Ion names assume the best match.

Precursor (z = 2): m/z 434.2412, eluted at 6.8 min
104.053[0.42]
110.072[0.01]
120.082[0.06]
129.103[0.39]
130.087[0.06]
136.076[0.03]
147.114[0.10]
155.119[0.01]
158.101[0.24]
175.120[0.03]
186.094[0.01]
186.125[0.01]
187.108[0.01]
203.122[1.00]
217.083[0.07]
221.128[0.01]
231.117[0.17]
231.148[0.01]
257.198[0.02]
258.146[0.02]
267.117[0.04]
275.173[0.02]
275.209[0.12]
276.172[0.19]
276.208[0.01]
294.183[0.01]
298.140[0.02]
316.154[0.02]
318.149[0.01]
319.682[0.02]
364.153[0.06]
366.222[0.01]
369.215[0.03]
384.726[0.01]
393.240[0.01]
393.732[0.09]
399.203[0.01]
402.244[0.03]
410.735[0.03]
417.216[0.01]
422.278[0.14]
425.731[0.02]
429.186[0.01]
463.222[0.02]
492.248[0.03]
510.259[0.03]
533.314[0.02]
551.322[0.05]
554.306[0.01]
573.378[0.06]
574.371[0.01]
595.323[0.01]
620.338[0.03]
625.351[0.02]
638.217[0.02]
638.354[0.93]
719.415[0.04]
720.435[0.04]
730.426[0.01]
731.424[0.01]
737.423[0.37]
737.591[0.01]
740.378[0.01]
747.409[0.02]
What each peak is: 104.053 is immonium M | 120.082 is immonium F | 129.103 is y1-H2O | 130.087 is y1-NH3 | 147.114 is y1 | 258.146 is y2-NH3 | 267.117 is a2 | 275.173 is y2 | 402.244 is p-CH4SO++ | 425.731 is p-NH3++ | 573.378 is y5 | 720.435 is y6
Top candidate: M[Oxidation]FGKLQK
Certainty: medium, 70%
Competing matches: other (very low, 30%)
Neutral mass: 866.468 Da

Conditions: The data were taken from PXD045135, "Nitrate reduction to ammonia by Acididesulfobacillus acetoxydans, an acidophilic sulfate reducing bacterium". The biological material was derived from Acididesulfobacillus acetoxydans. Recorded for this sample: strain: DSM 29876; material: cells; medium: anoxic basal medium with glycerol and yeast extract; time: mid-exponential phase; treatment: sulfate as electron acceptor (20 mM sulfate). The peptides come from proteins digested with trypsin. Instrument and fragmentation method: Orbitrap Exploris 480, HCD.